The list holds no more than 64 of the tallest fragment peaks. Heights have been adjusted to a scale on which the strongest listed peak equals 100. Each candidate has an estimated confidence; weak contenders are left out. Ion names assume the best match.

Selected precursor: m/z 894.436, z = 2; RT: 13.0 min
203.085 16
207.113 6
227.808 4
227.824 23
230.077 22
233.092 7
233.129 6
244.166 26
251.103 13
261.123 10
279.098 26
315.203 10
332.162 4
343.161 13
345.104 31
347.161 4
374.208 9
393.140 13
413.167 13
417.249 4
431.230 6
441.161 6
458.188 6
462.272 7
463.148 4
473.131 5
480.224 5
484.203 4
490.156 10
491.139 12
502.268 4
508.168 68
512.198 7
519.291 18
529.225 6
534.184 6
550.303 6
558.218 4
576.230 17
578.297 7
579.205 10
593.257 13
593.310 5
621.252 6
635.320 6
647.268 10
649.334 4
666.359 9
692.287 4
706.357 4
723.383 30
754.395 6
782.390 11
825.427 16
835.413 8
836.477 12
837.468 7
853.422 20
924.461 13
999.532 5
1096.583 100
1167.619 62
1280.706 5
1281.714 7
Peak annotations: 244.166: y(2) +PK, 315.203: y(3) +A, 462.272: y(4) +F, 519.291: y(5) +G, 666.359: y(6) +F, 723.383: y(7) +G, 999.532: y(9) +YL, 1096.583: y(10) +P, 1167.619: y(11) +A, 1280.706: y(12) +I, 279.098: b(2) +YD, 393.140: b(3) +N, 508.168: b(4) +D, 621.252: b(5) +I, 692.287: b(6) +A, 502.268: y(5)-NH3, 649.334: y(6)-NH3, 706.357: y(7)-NH3, 490.156: b(4)-H2O, 491.139: b(4)-NH3, 251.103: a(2), 593.257: a(5), 230.077: int. DN, 233.129: int. PY-CO, 261.123: int. PY, 332.162: int. APY, 343.161: int. NDI, 345.104: int. DND, 374.208: int. PYL, 431.230: int. PYLG, 458.188: int. DNDI, 578.297: int. PYLGF, 635.320: int. PYLGFG, 1281.714: y(12) 13C
Top candidate: YDNDIAPYLGFGFAPK
Match probability: 0.95
PTMs: none
Molecular formula: C86H118N18O24
Monoisotopic mass: 1786.8566 Da
Order not shown by the fragments: Y1-D2, Y8-L9, P15-K16

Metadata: Protease for the digest: trypsin. Acquisition instrument: Orbitrap Exploris 240.